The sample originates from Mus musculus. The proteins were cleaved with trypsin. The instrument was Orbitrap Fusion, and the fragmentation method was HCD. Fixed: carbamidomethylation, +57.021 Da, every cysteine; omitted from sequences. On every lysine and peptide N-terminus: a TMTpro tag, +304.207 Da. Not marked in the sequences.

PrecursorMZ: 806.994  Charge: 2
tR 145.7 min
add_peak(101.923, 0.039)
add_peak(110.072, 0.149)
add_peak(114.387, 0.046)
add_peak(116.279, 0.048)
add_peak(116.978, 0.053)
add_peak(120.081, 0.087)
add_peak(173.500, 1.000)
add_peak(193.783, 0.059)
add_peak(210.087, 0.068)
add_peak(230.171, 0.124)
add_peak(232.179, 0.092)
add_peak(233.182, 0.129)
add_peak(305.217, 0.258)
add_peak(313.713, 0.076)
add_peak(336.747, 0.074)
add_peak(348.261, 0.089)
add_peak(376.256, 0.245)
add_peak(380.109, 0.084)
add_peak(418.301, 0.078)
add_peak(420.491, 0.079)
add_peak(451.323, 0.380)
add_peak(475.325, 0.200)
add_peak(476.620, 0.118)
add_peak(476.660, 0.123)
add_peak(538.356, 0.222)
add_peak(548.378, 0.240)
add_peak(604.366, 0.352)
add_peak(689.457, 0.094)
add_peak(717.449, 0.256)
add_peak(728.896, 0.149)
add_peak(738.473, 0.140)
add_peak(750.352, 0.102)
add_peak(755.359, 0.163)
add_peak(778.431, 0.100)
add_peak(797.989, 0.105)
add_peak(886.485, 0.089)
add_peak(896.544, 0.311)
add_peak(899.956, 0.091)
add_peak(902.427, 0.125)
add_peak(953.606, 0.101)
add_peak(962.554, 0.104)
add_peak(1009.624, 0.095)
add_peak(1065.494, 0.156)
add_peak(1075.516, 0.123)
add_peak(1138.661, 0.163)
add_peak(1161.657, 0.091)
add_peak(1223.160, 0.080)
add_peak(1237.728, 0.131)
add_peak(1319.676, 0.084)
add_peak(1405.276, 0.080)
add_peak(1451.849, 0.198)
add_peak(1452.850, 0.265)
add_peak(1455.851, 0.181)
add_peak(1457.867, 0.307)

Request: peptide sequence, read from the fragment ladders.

Precursor m/z = 806.994, charge = 2+, neutral mass = 1611.973 Da.

y ladder from the C-terminus, baseline water + proton = 19.018:
y1 451.323: +432.305 = K(+304.21)
y2 538.356: +87.033 = S
y4 738.473: +200.117 = a mass that would fit L/I + S, or T + V
y6 896.544: +158.071 = a mass that would fit A + S, or G + T
y7 1009.624: +113.080 = L/I
y8 1138.661: +129.037 = E
y9 1237.728: +99.067 = V
How far from the last y ion to MH+? 375.25 = A with the terminal +304.21

We read the b series from the N-terminus, starting from a proton (1.007):
b1 376.256: +375.249 = A with the terminal +304.21
b2 475.325: +99.069 = V
b3 604.366: +129.041 = E
b4 717.449: +113.083 = L/I
b ion 962.554: +245.105 = an unread stretch
Between the last b ion and the whole peptide (MH+ - H2O): 632.42 = an unread stretch

Given the precursor mass, the b ion at 962.554 and the y ion at 738.473 break bonds that are 87.04 apart: S
Given the precursor mass, the b ion at 962.554 and the y ion at 538.356 break bonds that are 113.08 apart: L/I

Together the steps give AVEL[gap 158.071]SLSK, with each open stretch written as its mass. L stands for leucine or isoleucine, which have the same mass.

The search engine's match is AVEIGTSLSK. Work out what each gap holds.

158.071 Da is GT, whose residues add up to 158.069.
Total: 1611.969 Da calculated, 1611.973 Da from the precursor.

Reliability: 99%
Peak identities: 305.217 is whole tag; 348.261 is a1; 376.256 is b1; 451.323 is y1; 475.325 is b2; 538.356 is y2; 604.366 is b3; 689.457 is a4; 717.449 is b4; 738.473 is y4; 797.989 is prec-H2O++; 896.544 is y6; 962.554 is b7; 1009.624 is y7; 1138.661 is y8; 1237.728 is y9